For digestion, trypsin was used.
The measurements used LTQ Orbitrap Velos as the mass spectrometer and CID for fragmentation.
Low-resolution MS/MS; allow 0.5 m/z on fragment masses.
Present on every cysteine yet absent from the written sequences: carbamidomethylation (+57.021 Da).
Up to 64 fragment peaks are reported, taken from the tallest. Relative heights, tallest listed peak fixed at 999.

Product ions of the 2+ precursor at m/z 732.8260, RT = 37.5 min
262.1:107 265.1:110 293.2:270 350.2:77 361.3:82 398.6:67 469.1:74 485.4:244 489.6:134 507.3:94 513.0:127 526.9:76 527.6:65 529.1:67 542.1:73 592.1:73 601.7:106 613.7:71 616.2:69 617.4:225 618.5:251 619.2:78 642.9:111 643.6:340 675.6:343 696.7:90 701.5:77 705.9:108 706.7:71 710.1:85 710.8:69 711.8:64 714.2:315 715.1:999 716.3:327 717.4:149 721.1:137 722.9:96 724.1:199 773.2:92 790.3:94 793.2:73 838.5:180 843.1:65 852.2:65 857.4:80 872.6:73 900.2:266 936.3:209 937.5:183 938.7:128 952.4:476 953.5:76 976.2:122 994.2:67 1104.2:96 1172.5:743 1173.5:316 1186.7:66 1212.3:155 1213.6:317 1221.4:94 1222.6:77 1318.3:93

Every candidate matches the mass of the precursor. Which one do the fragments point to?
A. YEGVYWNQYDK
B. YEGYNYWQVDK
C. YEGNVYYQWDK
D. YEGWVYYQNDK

B, YEGYNYWQVDK. Matched b and y ions: 5 for A, 14 for B, 5 for C and 5 for D.

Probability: 99%
What each peak is: y2 = 262.1, y3 = 361.3, y5 = 675.6, y6 = 838.5, y7 = 952.4, y9 = 1172.5, b2 = 293.2, b3 = 350.2, b4 = 513.0, b6 = 790.3, b7 = 976.2, b10 = 1318.3, b6-NH3 = 773.2, a2 = 265.1, parent-H2O++ = 724.1, y7 13C = 953.5, y9 13C = 1173.5